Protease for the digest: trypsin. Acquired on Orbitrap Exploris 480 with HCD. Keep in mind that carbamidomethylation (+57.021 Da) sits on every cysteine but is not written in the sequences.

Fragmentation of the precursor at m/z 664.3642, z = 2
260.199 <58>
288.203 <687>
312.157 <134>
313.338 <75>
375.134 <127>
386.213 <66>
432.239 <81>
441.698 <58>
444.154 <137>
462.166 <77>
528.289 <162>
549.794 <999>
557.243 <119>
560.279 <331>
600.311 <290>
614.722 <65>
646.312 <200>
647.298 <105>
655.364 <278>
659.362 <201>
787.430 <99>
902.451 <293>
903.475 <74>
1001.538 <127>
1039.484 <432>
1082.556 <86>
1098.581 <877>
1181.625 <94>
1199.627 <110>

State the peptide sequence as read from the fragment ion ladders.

The 2+ precursor at m/z 664.3642 corresponds to a neutral mass of 1326.714 Da.

y series, read from the C-terminus, beginning at water plus a proton (19.018):
y(n) 432.239: +413.221 = an open gap
y(n) 659.362: +227.123 = possibly A + R, or L/I + N, or Q + V (order not shown)
y(n) 787.430: +128.068 = Q
y(n) 902.451: +115.021 = D
y(n) 1001.538: +99.087 = V
y(n) 1098.581: +97.043 = P
y(n) 1199.627: +101.046 = T
Between the last y ion and the whole peptide (MH+): 128.09 = K

Beginning at a proton (1.007), read the b ions from the N-terminus:
b(n) 1082.556: +1081.549 = an open gap
b(n) 1181.625: +99.069 = V
The gap from the last b ion to the whole peptide (MH+, less water) is 128.09, which corresponds to K

The complement of y 432.239 lies 186.07 from b 1082.556: possibly W, or A + D, or E + G (order not shown)

Result: KTPVDQ<gap 227.123><gap 186.07>VK, incomplete where a mass is shown.

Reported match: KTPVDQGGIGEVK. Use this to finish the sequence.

GGI accounts for the 227.123 gap (calc. 227.127).
GE accounts for the 186.07 gap (calc. 186.064).
Peptide mass: 1326.714 Da (calculated).

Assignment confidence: 99%
Matched peaks:
- 312.157: internal PVD
- 432.239: y4
- 549.794: y11++
- 600.311: y12++
- 655.364: precursor-H2O++
- 659.362: y7
- 787.430: y8
- 902.451: y9
- 1001.538: y10
- 1082.556: b11
- 1098.581: y11
- 1181.625: b12
- 1199.627: y12